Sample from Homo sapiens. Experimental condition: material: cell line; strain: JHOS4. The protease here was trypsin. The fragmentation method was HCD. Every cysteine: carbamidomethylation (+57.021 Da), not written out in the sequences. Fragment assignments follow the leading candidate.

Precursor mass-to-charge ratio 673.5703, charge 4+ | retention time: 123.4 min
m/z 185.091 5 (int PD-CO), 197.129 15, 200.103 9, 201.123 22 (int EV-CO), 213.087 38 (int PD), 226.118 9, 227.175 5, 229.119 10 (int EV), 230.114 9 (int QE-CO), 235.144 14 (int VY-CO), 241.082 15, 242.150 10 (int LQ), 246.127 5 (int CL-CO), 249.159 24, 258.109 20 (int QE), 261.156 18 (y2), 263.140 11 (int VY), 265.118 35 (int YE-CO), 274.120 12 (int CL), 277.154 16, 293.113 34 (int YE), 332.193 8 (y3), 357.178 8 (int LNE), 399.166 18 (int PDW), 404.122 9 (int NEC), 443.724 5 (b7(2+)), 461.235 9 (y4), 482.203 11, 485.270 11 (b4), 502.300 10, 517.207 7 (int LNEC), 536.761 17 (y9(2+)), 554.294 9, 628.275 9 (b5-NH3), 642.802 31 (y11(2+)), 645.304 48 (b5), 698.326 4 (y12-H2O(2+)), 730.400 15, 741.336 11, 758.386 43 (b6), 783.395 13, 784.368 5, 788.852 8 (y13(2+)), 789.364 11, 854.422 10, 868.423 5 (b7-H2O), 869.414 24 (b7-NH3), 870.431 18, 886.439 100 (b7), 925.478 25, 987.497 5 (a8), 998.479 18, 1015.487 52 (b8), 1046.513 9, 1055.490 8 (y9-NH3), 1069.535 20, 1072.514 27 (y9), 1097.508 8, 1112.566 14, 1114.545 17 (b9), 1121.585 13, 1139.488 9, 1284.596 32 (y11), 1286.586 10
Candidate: KLNECLQEVYEPDWPGRDEANK selected as M+1
How sure: 90%
PTMs: only the fixed ones
Molecular formula: C116H176N32O40S
Monoisotopic mass: 2689.2442 Da
Share of listed intensity explained: 69%
Bonds covered: 11 of 21
Protein: Myc box-dependent-interacting protein 1 (BIN1, O00499)
Protein's organism: Homo sapiens
Order not shown by the fragments: K1-E4, Y10-E11, P12-D13, W14-D18, N21-K22